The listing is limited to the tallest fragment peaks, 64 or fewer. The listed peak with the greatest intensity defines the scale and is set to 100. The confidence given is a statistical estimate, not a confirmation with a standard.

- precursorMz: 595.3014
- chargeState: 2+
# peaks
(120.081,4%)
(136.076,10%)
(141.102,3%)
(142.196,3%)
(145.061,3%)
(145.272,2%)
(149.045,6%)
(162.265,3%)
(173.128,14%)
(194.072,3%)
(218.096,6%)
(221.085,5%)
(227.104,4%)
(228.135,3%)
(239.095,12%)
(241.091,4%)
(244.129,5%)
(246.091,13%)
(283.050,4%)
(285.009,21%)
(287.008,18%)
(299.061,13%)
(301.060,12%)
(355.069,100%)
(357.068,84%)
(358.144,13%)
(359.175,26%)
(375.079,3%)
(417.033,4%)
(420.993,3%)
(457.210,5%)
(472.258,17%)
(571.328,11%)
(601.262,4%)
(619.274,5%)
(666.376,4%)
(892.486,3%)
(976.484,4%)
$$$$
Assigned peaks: {"y6+": 619.274, "b2+ +NM": 246.091, "b3+ +I": 359.175, "b4+ +I": 472.258, "b5+ +V": 571.328, "y2-H2O+": 145.061, "y3-H2O+": 244.129, "y6-H2O+": 601.262, "a2+": 218.096}
Candidate: NMIIVPEMVGS 85%
Modified residues: none; Molecular formula: C51H88N12O16S2; Precursor error: -0.0 ppm; Bonds covered: 4 of 10; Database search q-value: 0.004; Measured neutral mass: 1188.588 Da; Cleavage: one end was not made by the enzyme

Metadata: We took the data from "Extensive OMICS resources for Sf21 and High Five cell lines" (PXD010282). Species in the dataset: Spodoptera frugiperda and Trichoplusia ni. Conditions of this sample: strain: High Five; material: cells; extract: tryptic peptides, high pH reversed-phase prefractionated; method: MaxQuant Andromeda peak list, HCD FTMS. Proteins were subjected to digestion with trypsin. Fragment m/z values are singly charged equivalents where a charge could be assigned, and as recorded otherwise.